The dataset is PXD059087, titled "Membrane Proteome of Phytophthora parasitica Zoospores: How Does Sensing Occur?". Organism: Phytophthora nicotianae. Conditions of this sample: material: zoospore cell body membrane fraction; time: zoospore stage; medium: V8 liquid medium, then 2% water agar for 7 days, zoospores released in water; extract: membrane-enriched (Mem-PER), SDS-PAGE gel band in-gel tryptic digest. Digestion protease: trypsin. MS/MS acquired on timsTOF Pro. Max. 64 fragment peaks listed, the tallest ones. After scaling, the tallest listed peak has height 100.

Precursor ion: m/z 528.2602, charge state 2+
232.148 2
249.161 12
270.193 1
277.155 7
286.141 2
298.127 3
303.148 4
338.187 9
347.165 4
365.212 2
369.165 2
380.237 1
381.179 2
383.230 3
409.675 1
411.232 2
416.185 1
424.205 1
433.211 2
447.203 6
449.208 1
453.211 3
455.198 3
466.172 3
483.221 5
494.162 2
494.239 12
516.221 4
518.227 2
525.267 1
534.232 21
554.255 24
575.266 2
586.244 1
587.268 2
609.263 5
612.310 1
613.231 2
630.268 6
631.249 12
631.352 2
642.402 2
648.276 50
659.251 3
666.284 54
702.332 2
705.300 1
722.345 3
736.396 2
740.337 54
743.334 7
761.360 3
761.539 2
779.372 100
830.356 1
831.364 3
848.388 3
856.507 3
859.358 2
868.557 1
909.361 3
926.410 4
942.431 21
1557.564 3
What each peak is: 779.372 -> y7; 666.284 -> y6; 648.276 -> y6-H2O; 942.431 -> y8; 494.239 -> y4; 249.161 -> a2; 277.155 -> b2; 609.263 -> y5; 347.165 -> y3; 761.360 -> y7-H2O; 433.211 -> internal LGDF; 381.179 -> y7-H2O++; 286.141 -> internal LGD
Top hit: LYLGDFN[Deamidated]GR
Match confidence: 95%
Also possible: none found
Theoretical neutral mass: 1054.5084 Da
Error: -2.4 ppm
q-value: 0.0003
Precursor neutral mass: 1054.506 Da
Stretches of unproven order: N7-R9